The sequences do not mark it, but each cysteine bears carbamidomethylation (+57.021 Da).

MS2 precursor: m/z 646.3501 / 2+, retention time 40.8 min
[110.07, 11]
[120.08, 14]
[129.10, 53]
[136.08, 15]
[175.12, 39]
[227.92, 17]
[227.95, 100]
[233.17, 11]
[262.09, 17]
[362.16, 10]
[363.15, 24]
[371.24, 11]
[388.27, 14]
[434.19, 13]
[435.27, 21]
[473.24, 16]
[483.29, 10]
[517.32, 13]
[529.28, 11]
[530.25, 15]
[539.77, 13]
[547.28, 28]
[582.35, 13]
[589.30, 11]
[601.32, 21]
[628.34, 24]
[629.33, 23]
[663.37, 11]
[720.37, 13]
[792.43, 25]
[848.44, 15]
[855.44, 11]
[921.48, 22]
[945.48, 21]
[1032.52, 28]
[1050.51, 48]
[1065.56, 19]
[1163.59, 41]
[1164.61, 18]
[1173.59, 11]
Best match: KLEEEIDFLR
Conf.: confident, 99%
PTMs: none
Calculated monoisotopic mass: 1290.6820 Da
Precursor mass error: +2.8 ppm
Explained intensity: 26%
From protein: Eukaryotic translation initiation factor 3 subunit L (EIF3L, G5AYR8)
Fragment assignments:
- 175.12: y1
- 435.27: y3
- 663.37: y5
- 792.43: y6
- 921.48: y7
- 1050.51: y8
- 1163.59: y9
- 120.08: F immonium

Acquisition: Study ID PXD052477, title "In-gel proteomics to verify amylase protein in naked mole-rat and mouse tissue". Organisms in this study: Mus musculus and Heterocephalus glaber. Sample conditions: extract: in-gel tryptic digest. Peptides were generated by digestion with trypsin. Setup: Orbitrap Exploris 480, HCD.